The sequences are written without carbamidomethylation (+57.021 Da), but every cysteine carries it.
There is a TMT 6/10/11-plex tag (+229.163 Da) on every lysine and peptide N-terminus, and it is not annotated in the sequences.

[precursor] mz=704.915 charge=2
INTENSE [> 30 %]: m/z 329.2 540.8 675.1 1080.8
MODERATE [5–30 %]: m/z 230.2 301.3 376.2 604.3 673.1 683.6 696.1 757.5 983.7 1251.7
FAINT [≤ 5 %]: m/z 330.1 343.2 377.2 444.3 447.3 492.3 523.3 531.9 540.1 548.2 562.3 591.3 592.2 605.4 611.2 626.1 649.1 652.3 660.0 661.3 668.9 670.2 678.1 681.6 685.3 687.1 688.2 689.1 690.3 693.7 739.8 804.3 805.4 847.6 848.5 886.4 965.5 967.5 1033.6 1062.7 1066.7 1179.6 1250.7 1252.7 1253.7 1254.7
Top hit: VPPESFFK
Match confidence: very high
Runners-up: none found
Mods: only the fixed ones; Formula: C63[13C]8H107N11[15N]2O16; Theoretical neutral mass: 1407.8168 Da; Bond coverage: 5 of 7; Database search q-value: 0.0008; From protein: IgGFc-binding protein (FCGBP, Q9Y6R7); Neutral mass: 1407.815 Da; Cleavage: one end was not made by the enzyme; Order not shown by the fragments: P3-E4
Ion assignments:
376.2 → y1
670.2 → y3
757.5 → y4
983.7 → y6
492.3 → y6++
1080.8 → y7
540.8 → y7++
329.2 → b1
1033.6 → b7
965.5 → y6-H2O
301.3 → a1
696.1 → precursor-H2O++
377.2 → y1 13C

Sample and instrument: The sample was taken from Homo sapiens. Sample conditions: material: bronchoalveolar lavage fluid supernatant; mixed groups: active TB pretreatment and end of treatment in one TMT set; extract: albumin and IgG depleted, C18 StageTip fractionated peptides; fraction: fraction 6. Digestion of the proteins employed trypsin. Run on Orbitrap Fusion Lumos, fragmented with CID. Fragment m/z values are accurate only to about 0.5.